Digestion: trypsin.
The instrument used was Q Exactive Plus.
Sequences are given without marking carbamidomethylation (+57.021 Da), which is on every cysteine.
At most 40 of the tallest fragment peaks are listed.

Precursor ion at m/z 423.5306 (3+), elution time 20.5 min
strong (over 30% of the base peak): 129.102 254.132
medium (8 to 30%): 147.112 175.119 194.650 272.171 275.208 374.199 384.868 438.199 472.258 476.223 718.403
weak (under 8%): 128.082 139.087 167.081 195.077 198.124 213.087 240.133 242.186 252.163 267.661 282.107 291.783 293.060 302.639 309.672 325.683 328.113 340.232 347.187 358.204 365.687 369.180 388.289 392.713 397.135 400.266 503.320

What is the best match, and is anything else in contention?
EEKS[Phospho]PDDLKK 99%

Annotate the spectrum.
147.112: y(1)
275.208: y(2)
388.289: y(3)
194.650: y(3)^2
503.320: y(4)
252.163: y(4)^2
309.672: y(5)^2
358.204: y(6)^2
129.102: y(1)-18
392.713: y(7)-98^2
369.180: b(3)-18

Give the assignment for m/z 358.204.
m/z 358.204 is identified as y(6)^2, representing the last 6 residues (PDDLKK), charge 2+.

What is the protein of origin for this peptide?
M-phase phosphoprotein 8 (MPHOSPH8, Q99549), residues 161 to 170.

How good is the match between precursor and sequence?
Against the calculated m/z of 423.5305, the error is +0.2 ppm.

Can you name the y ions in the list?
y1, y2, y3, y4, y5 and y6.